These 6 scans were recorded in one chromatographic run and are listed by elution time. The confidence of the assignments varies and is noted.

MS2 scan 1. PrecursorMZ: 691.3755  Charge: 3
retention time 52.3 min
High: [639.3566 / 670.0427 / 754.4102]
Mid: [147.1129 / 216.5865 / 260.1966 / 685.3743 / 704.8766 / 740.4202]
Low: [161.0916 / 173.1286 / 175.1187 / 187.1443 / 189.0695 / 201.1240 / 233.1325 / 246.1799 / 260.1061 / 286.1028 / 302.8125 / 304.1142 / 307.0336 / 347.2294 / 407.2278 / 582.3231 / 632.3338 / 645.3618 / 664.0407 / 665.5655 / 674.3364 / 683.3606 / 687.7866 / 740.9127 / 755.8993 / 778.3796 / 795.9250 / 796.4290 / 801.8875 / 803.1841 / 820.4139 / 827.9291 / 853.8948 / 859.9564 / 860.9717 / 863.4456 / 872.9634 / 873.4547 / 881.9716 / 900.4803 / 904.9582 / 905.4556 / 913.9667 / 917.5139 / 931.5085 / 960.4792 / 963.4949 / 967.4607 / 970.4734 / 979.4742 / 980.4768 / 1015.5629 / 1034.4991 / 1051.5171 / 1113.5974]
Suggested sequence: GRLNRLPAAGVGDMVM[Oxidation]ATVK, 90%
Share of listed intensity explained: 53%
Protein match: Large ribosomal subunit protein uL14 (Rpl23, P62830)
Residues the ladder does not order: G1-L3, N4-V11, G12-D13
Peak identities: y1 147.1129 | y2 246.1799 | y3 347.2294 | y9 967.4607 | y17^2+ 873.4547 | b13^2+ 639.3566 | b14^2+ 704.8766 | b15^2+ 754.4102 | b16^2+ 827.9291 | b17^2+ 863.4456 | b18^2+ 913.9667 | b19^2+ 963.4949 | y4-17^2+ 201.1240 | y7-17 778.3796 | b18-18^2+ 904.9582 | b18-17^2+ 905.4556 | p-64^3+ 670.0427 | p-18^3+ 685.3743

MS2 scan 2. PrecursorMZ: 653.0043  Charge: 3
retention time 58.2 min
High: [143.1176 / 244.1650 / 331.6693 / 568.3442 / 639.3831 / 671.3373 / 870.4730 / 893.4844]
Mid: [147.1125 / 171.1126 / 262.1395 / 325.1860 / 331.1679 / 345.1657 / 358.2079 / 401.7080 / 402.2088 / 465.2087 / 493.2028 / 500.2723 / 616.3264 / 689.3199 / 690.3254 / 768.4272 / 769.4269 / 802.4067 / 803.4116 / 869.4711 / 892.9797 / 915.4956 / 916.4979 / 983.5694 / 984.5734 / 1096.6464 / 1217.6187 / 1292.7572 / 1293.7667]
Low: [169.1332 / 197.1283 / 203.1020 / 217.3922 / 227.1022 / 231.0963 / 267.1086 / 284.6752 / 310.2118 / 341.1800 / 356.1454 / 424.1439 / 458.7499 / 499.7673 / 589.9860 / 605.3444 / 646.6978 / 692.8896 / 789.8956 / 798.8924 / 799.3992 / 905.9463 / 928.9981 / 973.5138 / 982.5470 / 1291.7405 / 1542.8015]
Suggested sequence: RSRGFGFVTFADPASVDK, 90%
Share of listed intensity explained: 16%
Protein match: RNA-binding protein Musashi homolog 2 (Msi2, Q920Q6)
Residues the ladder does not order: R1-D12, P13-S15
Peak identities: y1 147.1125 | y2 262.1395 | y6 616.3264 | b12^2+ 671.3373 | b15^2+ 798.8924 | b17^2+ 905.9463 | b15-18^2+ 789.8956 | b15^2+ 13C 799.3992
Looks chimeric with: VAPEEHPVLLTEAPLNPK (3+), giving b2 171.1126 | y2 244.1650 | y3 358.2079 | y5 568.3442 | y6 639.3831 | y7 768.4272 | y8 869.4711

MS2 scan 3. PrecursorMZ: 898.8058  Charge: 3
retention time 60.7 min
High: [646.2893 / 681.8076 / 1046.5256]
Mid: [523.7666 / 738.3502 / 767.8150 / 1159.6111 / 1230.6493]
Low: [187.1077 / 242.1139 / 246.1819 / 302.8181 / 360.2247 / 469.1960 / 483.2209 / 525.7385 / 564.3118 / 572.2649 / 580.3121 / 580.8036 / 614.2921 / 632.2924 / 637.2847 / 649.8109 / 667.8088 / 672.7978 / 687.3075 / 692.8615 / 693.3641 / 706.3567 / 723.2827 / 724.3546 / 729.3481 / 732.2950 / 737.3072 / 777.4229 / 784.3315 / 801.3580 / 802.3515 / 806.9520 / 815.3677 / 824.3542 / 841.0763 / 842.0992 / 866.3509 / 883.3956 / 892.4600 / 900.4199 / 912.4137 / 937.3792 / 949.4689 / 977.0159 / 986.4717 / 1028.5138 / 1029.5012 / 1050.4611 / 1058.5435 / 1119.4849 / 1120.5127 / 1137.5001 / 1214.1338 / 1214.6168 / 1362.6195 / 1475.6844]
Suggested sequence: LGPPDVYPQDPKQKEDELTALNVK, 90%
Share of listed intensity explained: 10%
Protein match: Mediator of RNA polymerase II transcription subunit 12 (Med12, A2AGH6)
Residues the ladder does not order: L1-G2, P4-V6, P8-D10, P11-L21, V23-K24
Peak identities: y2 246.1819 | y3 360.2247 | y14^2+ 806.9520 | y17^2+ 977.0159 | y18^2+ 1058.5435 | y21^2+ 1214.1338 | y22^3+ 842.0992 | b7-18 724.3546 | b9-18 949.4689

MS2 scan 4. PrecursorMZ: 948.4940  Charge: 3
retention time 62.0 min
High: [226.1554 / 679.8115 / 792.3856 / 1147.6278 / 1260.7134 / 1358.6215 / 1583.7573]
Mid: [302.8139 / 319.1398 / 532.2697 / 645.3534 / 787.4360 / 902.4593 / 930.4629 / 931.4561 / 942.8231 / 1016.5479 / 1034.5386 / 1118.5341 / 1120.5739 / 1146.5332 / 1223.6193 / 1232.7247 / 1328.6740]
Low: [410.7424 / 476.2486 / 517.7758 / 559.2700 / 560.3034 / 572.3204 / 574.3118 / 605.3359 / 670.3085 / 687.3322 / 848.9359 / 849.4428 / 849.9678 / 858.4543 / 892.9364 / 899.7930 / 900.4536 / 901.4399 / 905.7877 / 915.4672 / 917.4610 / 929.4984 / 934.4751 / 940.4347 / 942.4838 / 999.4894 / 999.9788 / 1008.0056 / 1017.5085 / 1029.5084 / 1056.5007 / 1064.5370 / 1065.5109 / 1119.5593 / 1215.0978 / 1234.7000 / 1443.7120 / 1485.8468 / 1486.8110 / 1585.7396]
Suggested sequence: FTVTRPFQGLIPKPDEDDANRLGEK, 90%
Share of listed intensity explained: 61%
Residues the ladder does not order: F1-R5, P6-G9, P12-K13, P14-D15, N20-K25
Peak identities: y7 787.4360 | y8 902.4593 | y9 1017.5085 | y10 1146.5332 | y12 1358.6215 | y12^2+ 679.8115 | y14 1583.7573 | y14^2+ 792.3856 | y15^2+ 848.9359 | b5 605.3359 | b9 1034.5386 | b9^2+ 517.7758 | b10 1147.6278 | b10^2+ 574.3118 | b11 1260.7134 | b13 1485.8468 | b19^2+ 1064.5370 | y9-18 999.4894 | b9-18 1016.5479 | p-18^3+ 942.4838 | p-17^3+ 942.8231 | internal PK 226.1554 | y15^2+ 13C 849.4428

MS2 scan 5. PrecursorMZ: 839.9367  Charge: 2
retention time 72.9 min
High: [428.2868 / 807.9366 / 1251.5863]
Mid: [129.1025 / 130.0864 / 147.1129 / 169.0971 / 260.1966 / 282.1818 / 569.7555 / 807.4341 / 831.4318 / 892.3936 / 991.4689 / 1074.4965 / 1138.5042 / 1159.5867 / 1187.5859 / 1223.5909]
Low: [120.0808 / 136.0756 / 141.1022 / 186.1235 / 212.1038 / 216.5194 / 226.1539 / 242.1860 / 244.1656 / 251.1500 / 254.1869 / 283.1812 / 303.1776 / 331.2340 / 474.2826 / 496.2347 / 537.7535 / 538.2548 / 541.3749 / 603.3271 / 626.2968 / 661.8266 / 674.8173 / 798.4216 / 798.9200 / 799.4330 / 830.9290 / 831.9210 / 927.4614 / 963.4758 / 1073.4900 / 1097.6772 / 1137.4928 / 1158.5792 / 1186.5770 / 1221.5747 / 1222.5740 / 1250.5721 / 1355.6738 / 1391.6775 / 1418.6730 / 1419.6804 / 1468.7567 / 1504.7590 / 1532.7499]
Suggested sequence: RFGLEGCEVM[Oxidation]IPALK, 99%
Share of listed intensity explained: 78%
Protein match: 2-oxoglutarate dehydrogenase-like, mitochondrial (Ogdhl, E9Q7L0)
Residues the ladder does not order: R1-L4, G6-E8
Peak identities: y1 147.1129 | y2 260.1966 | y3 331.2340 | y4 428.2868 | y5 541.3749 | b4 474.2826 | b5 603.3271 | b8 892.3936 | b9 991.4689 | b9^2+ 496.2347 | b10 1138.5042 | b10^2+ 569.7555 | b11 1251.5863 | b11^2+ 626.2968 | b12^2+ 674.8173 | b13 1419.6804 | b14 1532.7499 | y1-18 129.1025 | y1-17 130.0864 | y2-18 242.1860 | y11-18 1187.5859 | y14-18 1504.7590 | b13-64 1355.6738 | b14-64 1468.7567 | a9 963.4758 | a11 1223.5909 | a13 1391.6775 | p-64^2+ 807.9366 | p-18^2+ 830.9290 | p-17^2+ 831.4318 | internal PA-28 141.1022 | internal PA 169.0971 | internal IPA 282.1818 | Imm-F 120.0808

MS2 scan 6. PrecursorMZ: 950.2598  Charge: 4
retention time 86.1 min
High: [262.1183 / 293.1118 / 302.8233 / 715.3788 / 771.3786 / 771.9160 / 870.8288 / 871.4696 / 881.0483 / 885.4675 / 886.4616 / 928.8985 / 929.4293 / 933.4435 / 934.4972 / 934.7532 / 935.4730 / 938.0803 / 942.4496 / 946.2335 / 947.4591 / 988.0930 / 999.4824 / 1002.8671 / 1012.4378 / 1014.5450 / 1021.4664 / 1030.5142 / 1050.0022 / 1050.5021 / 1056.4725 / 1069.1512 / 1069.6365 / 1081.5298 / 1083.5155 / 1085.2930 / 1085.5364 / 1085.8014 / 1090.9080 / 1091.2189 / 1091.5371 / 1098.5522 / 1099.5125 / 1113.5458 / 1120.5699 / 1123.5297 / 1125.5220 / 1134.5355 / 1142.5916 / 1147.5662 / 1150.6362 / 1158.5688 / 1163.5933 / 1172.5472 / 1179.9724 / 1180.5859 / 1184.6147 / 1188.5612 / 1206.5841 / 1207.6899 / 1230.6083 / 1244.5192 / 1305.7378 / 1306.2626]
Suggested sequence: FVDGLM[Oxidation]IHSGDPVNYYVDTAVRHVLLRQGVLGIK, 60%
Peak identities: y17^2+ 938.0803 | y19^2+ 1069.1512 | y20^2+ 1150.6362 | y21^2+ 1207.6899 | y23^2+ 1305.7378 | y23^3+ 870.8288 | y27^3+ 1002.8671 | y32^3+ 1184.6147

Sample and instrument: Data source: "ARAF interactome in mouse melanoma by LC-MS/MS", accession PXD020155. Sample species: Mus musculus. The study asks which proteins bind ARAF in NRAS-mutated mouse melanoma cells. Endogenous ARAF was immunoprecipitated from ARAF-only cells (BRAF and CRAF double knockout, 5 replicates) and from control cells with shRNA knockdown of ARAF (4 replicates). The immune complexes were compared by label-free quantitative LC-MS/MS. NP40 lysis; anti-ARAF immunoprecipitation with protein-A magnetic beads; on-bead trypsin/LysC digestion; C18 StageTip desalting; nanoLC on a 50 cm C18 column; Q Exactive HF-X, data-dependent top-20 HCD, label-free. Peptides were generated by digestion with trypsin. Recorded with HCD fragmentation (instrument: Q Exactive HF-X).